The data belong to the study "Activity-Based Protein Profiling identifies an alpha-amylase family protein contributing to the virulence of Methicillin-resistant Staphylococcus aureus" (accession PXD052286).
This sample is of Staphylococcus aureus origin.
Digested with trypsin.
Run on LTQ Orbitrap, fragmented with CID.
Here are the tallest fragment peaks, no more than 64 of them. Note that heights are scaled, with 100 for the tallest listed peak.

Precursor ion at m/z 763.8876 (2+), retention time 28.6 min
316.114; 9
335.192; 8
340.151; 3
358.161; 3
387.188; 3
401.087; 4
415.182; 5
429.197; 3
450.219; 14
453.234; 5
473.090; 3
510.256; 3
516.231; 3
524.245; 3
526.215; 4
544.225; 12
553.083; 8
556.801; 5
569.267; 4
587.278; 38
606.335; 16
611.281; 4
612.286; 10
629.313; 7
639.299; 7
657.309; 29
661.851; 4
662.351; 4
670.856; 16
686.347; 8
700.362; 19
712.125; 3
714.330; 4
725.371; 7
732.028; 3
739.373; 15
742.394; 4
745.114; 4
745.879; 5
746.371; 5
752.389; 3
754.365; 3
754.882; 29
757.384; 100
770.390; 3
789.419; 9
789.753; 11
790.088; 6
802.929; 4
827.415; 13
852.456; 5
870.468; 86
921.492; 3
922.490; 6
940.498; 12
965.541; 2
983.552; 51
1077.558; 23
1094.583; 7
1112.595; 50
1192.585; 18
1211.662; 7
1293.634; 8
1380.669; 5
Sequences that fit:
- GEEVEIIGLHDTSK (0.99)
Molecular formula: C65H107N17O25; Calculated mass: 1525.7624 Da; Mass error: -1.1 ppm; Intensity explained: 85%; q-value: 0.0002; From protein: Elongation factor Tu (tuf, P64028); Location: 240-253; Organism: Staphylococcus aureus; Specificity: one end was not made by the enzyme
Ion assignments:
ion	m/z
y3 +TSK	335.19
y4 +D	450.22
y5 +H	587.28
y6 +L	700.36
y7 +G	757.38
y8 +I	870.47
y9 +I	983.55
y10 +E	1112.60
y10++	556.80
y11 +V	1211.66
y11++	606.34
y12++ +E	670.86
b3 +GEE	316.11
b4 +V	415.18
b5 +E	544.23
b6 +I	657.31
b7 +I	770.39
b8 +G	827.42
b9 +L	940.50
b10 +H	1077.56
b11 +D	1192.59
b12 +T	1293.63
b13 +S	1380.67
y5-H2O	569.27
y7-H2O	739.37
y8-H2O	852.46
y9-H2O	965.54
y10-H2O	1094.58
y12-H2O++	661.85
b5-H2O	526.22
b6-H2O	639.30
b7-H2O	752.39
b9-H2O	922.49
a4	387.19
a5	516.23
a6	629.31
a7	742.39
parent-H2O++	754.88
int(EEV-H2O)	340.15
int(EEV)	358.16
y12-H2O++ M+1	662.35